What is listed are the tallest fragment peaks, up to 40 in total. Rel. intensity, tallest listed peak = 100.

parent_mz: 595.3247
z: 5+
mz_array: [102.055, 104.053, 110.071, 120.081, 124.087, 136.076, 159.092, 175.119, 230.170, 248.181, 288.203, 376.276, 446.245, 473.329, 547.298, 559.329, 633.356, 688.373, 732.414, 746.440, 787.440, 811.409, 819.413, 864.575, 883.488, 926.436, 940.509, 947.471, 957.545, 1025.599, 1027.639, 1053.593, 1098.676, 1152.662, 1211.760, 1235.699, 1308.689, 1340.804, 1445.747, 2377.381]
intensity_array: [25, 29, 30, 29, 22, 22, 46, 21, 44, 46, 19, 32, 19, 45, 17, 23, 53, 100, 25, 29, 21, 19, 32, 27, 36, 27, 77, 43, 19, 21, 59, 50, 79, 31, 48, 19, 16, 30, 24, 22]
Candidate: [+229.1629]-TDLEMQIESLNEELAYMK[+229.1629]K[+229.1629] [99%]
Mods: a TMT 6/10/11-plex tag on the N-terminus, a TMT 6/10/11-plex tag on K18 and a TMT 6/10/11-plex tag on K19
Share of listed intensity explained: 44%
Observed mass: 2971.587 Da
Ions assigned: {"102.055": "imm(E)", "104.053": "imm(M)", "136.076": "imm(Y)", "230.170": "whole tag", "376.276": "y1", "446.245": "b2", "559.329": "b3", "688.373": "b4", "819.413": "b5", "864.575": "y3", "947.471": "b6", "1027.639": "y4", "1098.676": "y5", "1211.760": "y6", "1340.804": "y7"}

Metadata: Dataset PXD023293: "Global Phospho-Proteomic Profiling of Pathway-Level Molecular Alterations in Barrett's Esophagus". Material from Homo sapiens was analysed. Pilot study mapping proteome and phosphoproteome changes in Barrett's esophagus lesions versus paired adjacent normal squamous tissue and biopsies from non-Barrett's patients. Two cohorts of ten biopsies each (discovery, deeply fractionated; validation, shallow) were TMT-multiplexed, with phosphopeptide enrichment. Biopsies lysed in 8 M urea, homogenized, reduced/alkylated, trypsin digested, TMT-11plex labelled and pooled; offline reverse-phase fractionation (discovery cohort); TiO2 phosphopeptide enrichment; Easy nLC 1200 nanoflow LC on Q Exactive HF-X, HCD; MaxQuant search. The sample: material: esophageal biopsy; multiplexed: Barrett's esophagus, paired adjacent normal and non-Barrett's control biopsies. The peptides result from digestion with trypsin. What were the spectra measured on? Q Exactive HF-X. Multiply charged fragments may be listed at their singly charged m/z, since the data were charge-deconvoluted.